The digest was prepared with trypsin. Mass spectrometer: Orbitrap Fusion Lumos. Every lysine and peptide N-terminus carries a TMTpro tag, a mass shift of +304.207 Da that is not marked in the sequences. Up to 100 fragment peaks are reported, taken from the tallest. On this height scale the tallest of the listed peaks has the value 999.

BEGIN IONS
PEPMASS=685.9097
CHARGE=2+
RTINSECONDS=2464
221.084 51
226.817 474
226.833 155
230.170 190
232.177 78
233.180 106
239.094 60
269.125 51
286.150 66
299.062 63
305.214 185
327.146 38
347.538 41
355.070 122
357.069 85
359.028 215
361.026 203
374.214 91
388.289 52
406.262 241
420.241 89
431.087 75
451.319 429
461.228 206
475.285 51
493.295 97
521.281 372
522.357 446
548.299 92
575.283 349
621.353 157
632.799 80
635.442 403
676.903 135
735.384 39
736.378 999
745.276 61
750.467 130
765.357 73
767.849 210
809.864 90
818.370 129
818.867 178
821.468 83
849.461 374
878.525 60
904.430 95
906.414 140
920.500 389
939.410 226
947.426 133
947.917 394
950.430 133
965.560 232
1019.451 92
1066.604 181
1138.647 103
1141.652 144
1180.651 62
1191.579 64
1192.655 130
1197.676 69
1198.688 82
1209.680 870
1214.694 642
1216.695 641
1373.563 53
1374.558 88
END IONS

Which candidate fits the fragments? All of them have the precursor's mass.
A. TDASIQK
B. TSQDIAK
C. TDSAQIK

B
Matching the b and y ions to the spectrum gives 5 for A, 12 for B and 5 for C.

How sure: 99%
Marked peaks:
intact tag: 305.214
b1: 406.262
y1: 451.319
b2-H2O: 475.285
b2: 493.295
y2: 522.357
b3: 621.353
y3: 635.442
parent-H2O(2+): 676.903
b4: 736.378
y4: 750.467
a5: 821.468
b5: 849.461
y5: 878.525
b6: 920.500
y6: 965.560
Likely co-fragmented peptide: DQNEDIDREDFAQR, 3+, precursor 685.66. Ions: y3 374.214, y4 521.281, b2 548.299, y6 765.357, b5 906.414